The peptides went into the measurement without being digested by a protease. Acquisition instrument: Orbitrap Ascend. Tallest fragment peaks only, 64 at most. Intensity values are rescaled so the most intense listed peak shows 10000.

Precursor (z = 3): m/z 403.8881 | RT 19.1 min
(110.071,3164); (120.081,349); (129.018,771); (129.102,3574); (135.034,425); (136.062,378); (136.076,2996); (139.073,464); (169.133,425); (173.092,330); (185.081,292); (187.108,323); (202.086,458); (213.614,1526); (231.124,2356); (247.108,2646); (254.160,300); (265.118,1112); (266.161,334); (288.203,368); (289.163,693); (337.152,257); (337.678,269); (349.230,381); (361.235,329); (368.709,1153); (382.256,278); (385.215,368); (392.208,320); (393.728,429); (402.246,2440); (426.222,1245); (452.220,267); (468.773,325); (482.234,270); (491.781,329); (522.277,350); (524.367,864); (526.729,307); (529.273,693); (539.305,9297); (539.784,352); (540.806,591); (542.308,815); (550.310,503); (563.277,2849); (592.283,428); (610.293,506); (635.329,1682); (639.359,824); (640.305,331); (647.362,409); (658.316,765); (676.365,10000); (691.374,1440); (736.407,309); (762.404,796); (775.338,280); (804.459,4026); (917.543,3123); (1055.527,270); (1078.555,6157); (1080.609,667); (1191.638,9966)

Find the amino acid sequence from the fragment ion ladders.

The precursor's neutral mass is 1208.642 Da, given m/z 403.8881 and charge 3+.

In the y series, reading runs from the C-terminus and begins at water plus a proton (19.018):
y2 288.203: +269.185 = possibly L/I + R (order not shown)
y3 402.246: +114.043 = N
y4 539.305: +137.059 = H
y5 676.365: +137.060 = H
y6 804.459: +128.094 = K
y7 917.543: +113.084 = L/I
y8 1080.609: +163.066 = Y
Last y -> MH+ (whole peptide): 129.04 = E

Putting the steps together: EYLKHHN[269.185 Da]. This is not a full sequence. L is written for L/I.

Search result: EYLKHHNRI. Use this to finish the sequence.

269.185: RI, 269.185 by calculation
The whole peptide comes to 1208.641 Da, against 1208.642 measured.

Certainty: secure, 99%
Fragment matches:
110.071 immonium H
136.076 immonium Y
265.118 a(2)
266.161 internal KH
288.203 y(2)
402.246 y(3)
522.277 y(4)-NH3
539.305 y(4)
539.784 b(8)²⁺
540.806 y(8)²⁺
542.308 internal YLKH
676.365 y(5)
804.459 y(6)
917.543 y(7)
1078.555 b(8)
1080.609 y(8)
Likely also present: APARPGPAA, 2+, precursor 404.23. Ions: b(6) 550.310, y(7) 639.359, b(7) 647.362, y(8) 736.407